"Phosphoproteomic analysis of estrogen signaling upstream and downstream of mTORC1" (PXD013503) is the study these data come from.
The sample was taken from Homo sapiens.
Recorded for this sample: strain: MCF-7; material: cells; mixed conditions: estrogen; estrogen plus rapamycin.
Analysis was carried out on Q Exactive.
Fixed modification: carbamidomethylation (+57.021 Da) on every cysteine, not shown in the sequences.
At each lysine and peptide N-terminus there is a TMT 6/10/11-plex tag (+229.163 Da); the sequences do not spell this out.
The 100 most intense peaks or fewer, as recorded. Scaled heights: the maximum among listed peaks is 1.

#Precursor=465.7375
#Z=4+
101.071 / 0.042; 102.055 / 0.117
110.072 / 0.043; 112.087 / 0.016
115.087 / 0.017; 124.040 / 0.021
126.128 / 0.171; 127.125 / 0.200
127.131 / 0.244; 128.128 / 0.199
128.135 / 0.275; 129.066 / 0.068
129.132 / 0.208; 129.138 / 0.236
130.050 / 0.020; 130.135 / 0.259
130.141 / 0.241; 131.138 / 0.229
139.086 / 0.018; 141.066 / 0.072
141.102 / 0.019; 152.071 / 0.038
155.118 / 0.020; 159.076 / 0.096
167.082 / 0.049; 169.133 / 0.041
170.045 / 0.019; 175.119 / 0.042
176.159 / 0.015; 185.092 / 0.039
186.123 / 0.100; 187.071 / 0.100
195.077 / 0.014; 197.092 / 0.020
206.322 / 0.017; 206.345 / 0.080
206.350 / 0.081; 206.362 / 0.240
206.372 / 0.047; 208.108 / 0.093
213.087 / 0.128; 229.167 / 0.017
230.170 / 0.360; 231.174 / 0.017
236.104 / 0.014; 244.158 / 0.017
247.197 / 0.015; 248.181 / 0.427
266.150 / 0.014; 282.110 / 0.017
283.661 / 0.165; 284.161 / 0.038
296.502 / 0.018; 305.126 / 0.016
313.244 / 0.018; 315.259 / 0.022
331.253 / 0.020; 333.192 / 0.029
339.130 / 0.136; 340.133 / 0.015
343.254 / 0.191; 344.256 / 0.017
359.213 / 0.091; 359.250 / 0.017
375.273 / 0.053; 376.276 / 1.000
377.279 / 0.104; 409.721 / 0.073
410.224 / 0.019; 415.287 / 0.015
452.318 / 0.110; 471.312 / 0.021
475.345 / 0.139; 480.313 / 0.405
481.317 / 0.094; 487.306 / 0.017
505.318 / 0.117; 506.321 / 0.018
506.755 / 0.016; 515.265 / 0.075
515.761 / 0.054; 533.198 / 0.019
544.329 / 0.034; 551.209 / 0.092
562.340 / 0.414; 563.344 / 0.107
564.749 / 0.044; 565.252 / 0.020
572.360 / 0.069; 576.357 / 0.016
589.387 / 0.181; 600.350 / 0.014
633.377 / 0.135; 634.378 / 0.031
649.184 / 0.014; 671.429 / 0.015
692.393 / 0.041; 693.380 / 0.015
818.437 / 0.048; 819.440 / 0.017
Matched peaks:
101.071 int. AG-CO
102.055 immonium E
110.072 immonium H
126.128 tag reporter
127.125 tag reporter
127.131 tag reporter
128.128 tag reporter
128.135 tag reporter
129.066 int. AG
129.132 tag reporter
129.138 tag reporter
130.135 tag reporter
130.141 tag reporter
131.138 tag reporter
159.076 int. GE-CO
185.092 int. PD-CO
187.071 int. GE
213.087 int. PD
230.170 cleaved tag
231.174 cleaved tag M+1
244.158 y2-H2O²⁺
315.259 a1
343.254 b1
344.256 b1 M+1
359.250 y1-NH3
376.276 y1
377.279 y1 M+1
409.721 b6-H3PO4²⁺
410.224 b6-H3PO4²⁺ M+1
452.318 a2
480.313 b2
481.317 b2 M+1
487.306 y2-H2O
505.318 y2
506.321 y2 M+1
544.329 y3-H2O
562.340 y3
563.344 y3 M+1
564.749 b8²⁺
565.252 b8²⁺ M+1
633.377 y4
634.378 y4 M+1
649.184 int. PDGS(+79.97)PD
692.393 b4
818.437 b6-H3PO4
819.440 b6-H3PO4 M+1
Ranking:
1. LHPDGS(+79.97)PDVAGEK (very strong, 99%)
Elemental formula: C72[13C]8H129N18[15N]2O28P
Calculated monoisotopic mass: 1858.9232 Da
Mass error: -1.2 ppm
Matched intensity: 68%
Neutral mass: 1858.921 Da
Residues whose order the peaks leave open: P3-D4, G5-D8